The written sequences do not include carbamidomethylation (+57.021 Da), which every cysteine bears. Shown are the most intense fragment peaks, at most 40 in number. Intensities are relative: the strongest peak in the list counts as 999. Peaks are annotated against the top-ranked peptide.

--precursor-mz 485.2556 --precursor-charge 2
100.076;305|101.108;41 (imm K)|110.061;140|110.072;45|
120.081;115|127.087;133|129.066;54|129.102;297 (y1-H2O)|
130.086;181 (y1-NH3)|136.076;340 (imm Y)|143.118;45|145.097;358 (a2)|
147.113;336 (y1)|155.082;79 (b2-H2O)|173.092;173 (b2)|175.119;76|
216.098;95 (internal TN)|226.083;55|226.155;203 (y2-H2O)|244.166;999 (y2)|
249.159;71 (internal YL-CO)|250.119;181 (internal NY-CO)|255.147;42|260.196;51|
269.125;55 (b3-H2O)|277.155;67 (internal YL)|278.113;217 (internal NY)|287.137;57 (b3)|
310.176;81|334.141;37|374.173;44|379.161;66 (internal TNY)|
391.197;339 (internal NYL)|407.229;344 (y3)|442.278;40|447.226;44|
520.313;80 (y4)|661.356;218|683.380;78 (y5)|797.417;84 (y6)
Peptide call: ATNYLYPK (99%)
Source protein: Stearoyl-ACP desaturase (SAD, A0A1P8BJV2); Residues: 69-76; Species: Phaeodactylum tricornutum; Order taken from the database: A1-T2

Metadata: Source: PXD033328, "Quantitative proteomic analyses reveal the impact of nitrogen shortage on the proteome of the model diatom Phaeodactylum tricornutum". Source organism: Phaeodactylum tricornutum. Sample details: strain: Pt1 CCMP2561; material: cells; time: 7 days. Protein digestion was performed with trypsin. Instrument used: Q Exactive HF. Fragmentation used: HCD.